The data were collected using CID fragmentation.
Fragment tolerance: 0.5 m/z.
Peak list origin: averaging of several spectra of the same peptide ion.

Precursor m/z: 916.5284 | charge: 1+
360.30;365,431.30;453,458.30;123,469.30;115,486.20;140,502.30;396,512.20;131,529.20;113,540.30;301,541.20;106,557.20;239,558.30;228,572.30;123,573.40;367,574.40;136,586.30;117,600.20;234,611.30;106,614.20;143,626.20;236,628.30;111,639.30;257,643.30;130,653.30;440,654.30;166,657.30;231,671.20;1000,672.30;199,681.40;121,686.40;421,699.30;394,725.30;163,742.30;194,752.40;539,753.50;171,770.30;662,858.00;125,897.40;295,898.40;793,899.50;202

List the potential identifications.
MVLAAAGGVK
Confidence in the match: high
Also possible: n/a

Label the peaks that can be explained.
y4 at 360.30 | y5 at 431.30 | y6 at 502.30 | y7 at 573.40 | y8 at 686.40 | b5 at 486.20 | b6 at 557.20 | b7 at 614.20 | b8 at 671.20 | b9 at 770.30 | b8-H2O at 653.30 | b9-H2O at 752.40 | a5 at 458.30 | a7 at 586.30 | a8 at 643.30 | precursor-H2O at 898.40 | y7 isotope at 574.40 | b8-H2O isotope at 654.30 | b8 isotope at 672.30 | b9-H2O isotope at 753.50

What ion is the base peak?
m/z 671.20 is b8: the first 8 residues (MVLAAAGG), charge 1+.

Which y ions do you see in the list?
y4, y5, y6, y7 and y8.

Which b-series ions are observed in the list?
b5, b6, b7, b8 and b9.

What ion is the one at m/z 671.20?
Assignment for m/z 671.20: b8, i.e. the first 8 residues (MVLAAAGG), charge 1+.